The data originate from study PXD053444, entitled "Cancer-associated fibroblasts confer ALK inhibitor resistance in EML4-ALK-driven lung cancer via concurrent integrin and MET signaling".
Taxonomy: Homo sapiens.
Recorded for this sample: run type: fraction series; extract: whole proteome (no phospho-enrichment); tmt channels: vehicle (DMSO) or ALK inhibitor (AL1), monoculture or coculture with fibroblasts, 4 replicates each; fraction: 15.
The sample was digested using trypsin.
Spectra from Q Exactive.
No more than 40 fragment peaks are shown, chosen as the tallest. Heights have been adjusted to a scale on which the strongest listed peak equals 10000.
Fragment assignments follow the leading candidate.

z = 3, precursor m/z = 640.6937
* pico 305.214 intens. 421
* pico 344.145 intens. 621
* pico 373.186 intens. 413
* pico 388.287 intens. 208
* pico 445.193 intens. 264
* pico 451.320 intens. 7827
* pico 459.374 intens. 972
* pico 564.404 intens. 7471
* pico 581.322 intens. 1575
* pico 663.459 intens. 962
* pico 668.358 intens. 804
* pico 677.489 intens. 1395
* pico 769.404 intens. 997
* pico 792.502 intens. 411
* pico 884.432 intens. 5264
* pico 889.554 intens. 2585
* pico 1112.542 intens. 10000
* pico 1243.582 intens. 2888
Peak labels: 451.320 -> y(1) | 564.404 -> y(2) | 677.489 -> y(3) | 581.322 -> b(2) | 668.358 -> b(3) | 769.404 -> b(4) | 884.432 -> b(5) | 1112.542 -> b(7) | 1243.582 -> b(8) | 344.145 -> int(DLD) | 445.193 -> int(TDLD) | 305.214 -> cleaved tag
Sequence: (+304.21)-FESTDLDMLIK(+304.21) (99%)
Error: +1.1 ppm; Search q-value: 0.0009; Measured neutral mass: 1919.059 Da